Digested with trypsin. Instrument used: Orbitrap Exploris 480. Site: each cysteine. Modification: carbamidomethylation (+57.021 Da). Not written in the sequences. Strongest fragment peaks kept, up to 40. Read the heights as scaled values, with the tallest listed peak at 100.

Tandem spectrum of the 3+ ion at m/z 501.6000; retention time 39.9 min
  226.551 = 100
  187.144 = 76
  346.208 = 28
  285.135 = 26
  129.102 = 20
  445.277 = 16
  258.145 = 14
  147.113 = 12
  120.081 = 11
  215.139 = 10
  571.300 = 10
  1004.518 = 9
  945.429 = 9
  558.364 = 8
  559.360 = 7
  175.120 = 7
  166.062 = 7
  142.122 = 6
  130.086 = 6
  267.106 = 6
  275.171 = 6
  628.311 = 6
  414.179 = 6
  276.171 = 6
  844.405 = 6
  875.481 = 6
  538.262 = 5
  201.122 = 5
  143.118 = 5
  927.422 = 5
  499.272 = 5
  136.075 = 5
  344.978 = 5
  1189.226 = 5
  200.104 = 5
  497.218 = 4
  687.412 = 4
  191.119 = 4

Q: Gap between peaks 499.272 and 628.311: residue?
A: The gap amounts to 129.039; the matching residue is glutamate (E) at residue mass 129.043.

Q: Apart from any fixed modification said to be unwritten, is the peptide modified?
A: No, nothing to report.

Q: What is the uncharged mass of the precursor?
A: 1501.778 Da, found by subtracting 1.00728 from the m/z and multiplying the difference by 3.

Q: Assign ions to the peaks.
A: 147.11: y1 +K | 275.17: y2 +Q | 346.21: y3 +A | 445.28: y4 +V | 558.36: y5 +L | 687.41: y6 +E | 875.48: y8 +TS | 1004.52: y9 +E | 571.30: y10²⁺ +H | 215.14: b2 +TI | 499.27: b4 +FH | 628.31: b5 +E | 945.43: b8 +TSE | 129.10: y1-H2O | 130.09: y1-NH3 | 258.15: y2-NH3 | 927.42: b8-H2O | 187.14: a2 | 200.10: internal AQ | 267.11: internal HE | 285.14: internal FH | 414.18: internal FHE | 120.08: imm(F)

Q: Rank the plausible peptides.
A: TIFHETSELVAQK
Posterior probability: 0.99